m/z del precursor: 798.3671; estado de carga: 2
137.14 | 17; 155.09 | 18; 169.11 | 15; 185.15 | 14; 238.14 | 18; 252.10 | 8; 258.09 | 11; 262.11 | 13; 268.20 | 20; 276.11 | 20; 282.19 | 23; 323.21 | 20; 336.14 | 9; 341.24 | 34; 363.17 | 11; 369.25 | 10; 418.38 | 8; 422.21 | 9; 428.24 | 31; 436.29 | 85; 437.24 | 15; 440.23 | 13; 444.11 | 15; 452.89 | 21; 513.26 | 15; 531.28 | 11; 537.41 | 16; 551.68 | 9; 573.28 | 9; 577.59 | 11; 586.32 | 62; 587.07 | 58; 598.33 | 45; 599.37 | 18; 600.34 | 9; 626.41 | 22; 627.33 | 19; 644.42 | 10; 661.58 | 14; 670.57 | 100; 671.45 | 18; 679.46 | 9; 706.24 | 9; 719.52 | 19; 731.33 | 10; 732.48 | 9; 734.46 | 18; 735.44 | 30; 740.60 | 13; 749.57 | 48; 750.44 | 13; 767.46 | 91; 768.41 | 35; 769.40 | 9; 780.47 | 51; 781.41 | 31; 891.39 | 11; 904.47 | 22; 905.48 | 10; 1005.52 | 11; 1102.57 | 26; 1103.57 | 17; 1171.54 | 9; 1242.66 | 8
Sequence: SAPAS(+79.97)PTHPGLMSPR(+10.01) - 0.75; S(+79.97)APASPTHPGLMSPR(+10.01) - 0.25
The site of the modification is ambiguous.
Protein: Forkhead box protein K1 (FOXK1, P85037)
Marked peaks (top candidate):
y1: 185.15
y2: 282.19
y3: 369.25
y7: 767.46
y8: 904.47
y8++: 452.89
y9: 1005.52
y10: 1102.57
y13++: 719.52
y11-H3PO4: 1171.54
y11-H3PO4++: 586.32
y12-H3PO4: 1242.66
b3-H2O: 238.14
b6-H2O: 573.28
b8-H3PO4: 731.33
parent-H3PO4++: 749.57
y7 13C: 768.41
y8 13C: 905.48
y10 13C: 1103.57

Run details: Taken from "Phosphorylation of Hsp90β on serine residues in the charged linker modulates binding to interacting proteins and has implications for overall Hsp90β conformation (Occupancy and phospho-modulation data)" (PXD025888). Species sampled: Homo sapiens. The mass spectrometer was Orbitrap Fusion. Fragment m/z values are accurate only to about 0.5.